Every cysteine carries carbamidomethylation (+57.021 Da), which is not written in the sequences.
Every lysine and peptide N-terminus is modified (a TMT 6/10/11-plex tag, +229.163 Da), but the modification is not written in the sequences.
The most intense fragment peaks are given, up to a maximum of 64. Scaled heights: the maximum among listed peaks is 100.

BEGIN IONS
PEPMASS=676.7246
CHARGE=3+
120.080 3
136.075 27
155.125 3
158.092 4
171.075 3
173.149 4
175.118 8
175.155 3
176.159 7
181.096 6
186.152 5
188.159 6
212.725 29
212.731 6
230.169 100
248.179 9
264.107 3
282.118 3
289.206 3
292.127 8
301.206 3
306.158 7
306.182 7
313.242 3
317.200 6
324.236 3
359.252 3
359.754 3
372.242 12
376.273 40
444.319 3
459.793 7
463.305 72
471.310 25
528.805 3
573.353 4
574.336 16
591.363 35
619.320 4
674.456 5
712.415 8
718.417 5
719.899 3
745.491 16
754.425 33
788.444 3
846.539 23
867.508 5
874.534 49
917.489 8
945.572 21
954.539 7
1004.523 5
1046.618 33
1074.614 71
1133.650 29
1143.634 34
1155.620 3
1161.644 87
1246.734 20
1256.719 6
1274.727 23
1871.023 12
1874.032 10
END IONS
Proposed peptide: SKAEAESLYQSK, 99%
Modifications: only the fixed ones; Chemical formula: C81[13C]12H153N18[15N]3O28; Calculated monoisotopic mass: 2027.1508 Da; Error: +0.6 ppm; Cleavages seen: 11 of 11; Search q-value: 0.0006
Labelled peaks:
m/z 230.169: tag ion
m/z 1161.644: b7
m/z 463.305: y2
m/z 1074.614: b6
m/z 874.534: b4
m/z 376.273: y1
m/z 591.363: y3
m/z 1143.634: b7-H2O
m/z 754.425: y4
m/z 1046.618: a6
m/z 1133.650: a7
m/z 136.075: imm(Y)
m/z 1274.727: b8
m/z 846.539: a4
m/z 945.572: b5
m/z 1246.734: a8
m/z 574.336: y3-NH3
m/z 745.491: b3
m/z 292.127: YQ internal
m/z 954.539: y6
m/z 317.200: b1
m/z 1256.719: b8-H2O
m/z 867.508: y5
m/z 674.456: b2
m/z 573.353: y3-H2O
m/z 289.206: a1
m/z 528.805: b6-H2O++

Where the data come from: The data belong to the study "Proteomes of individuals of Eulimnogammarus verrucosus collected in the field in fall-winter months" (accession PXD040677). The sample: organism: Eulimnogammarus verrucosus; material: whole body; setting: lake littoral, field collected. Digestion enzyme: trypsin. Spectra from Q Exactive HF. Charge deconvolution was applied to those fragments whose charge was readable.